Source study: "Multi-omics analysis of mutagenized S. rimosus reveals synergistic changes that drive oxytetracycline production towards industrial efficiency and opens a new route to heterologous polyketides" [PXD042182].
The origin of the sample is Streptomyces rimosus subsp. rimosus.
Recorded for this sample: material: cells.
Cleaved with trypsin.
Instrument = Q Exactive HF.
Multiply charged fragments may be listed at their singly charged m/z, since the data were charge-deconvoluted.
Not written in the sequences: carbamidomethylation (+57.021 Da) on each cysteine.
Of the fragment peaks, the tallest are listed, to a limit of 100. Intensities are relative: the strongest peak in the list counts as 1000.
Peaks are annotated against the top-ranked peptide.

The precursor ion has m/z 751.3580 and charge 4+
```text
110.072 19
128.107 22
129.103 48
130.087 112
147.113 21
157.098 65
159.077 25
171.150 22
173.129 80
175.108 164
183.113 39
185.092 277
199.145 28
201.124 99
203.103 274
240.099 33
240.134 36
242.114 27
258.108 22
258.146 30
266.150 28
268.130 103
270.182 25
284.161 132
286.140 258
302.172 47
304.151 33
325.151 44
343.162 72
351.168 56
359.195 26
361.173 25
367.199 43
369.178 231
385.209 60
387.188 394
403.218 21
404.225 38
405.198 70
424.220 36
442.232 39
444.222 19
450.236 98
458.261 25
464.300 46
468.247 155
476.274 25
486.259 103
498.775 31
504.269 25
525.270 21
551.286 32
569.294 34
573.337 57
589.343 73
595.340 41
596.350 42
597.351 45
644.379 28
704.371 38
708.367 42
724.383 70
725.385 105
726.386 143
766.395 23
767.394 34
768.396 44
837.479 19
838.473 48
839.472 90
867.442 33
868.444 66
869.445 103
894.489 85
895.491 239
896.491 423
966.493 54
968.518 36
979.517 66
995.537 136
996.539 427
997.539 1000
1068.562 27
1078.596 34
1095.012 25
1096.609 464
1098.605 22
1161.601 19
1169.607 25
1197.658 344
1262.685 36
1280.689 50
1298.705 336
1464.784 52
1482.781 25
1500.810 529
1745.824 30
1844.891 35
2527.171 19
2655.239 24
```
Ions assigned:
404.225 y4+
589.343 y6+ +GK
704.371 y7+ +D
1745.824 y15+
1844.891 y16+ +V
1095.012 y19++ +NTE
201.124 b2+ +VT
2527.171 y22-H2O+
2655.239 y23-H2O+
183.113 b2-H2O+
173.129 a2+
302.172 a3+
110.072 imm. H
Proposed peptide: VTEQQEVNTEVHREEVEFDDGKATGR
Confidence in the match: high, 90%
Modifications: none; Chemical formula: C124H196N38O49; Precursor error: +0.5 ppm; Matched intensity: 6%; Protein match: PRC-barrel domain protein (SRIMR7_11620, A0ABY3YY85); Protein positions: 274-299; Protein's organism: Streptomyces rimosus; Neutral mass: 3001.403 Da; Order not fixed by the main ion series: V1-T2, E3-V7, N8-E10, H12-D19, G21-K22, A23-R26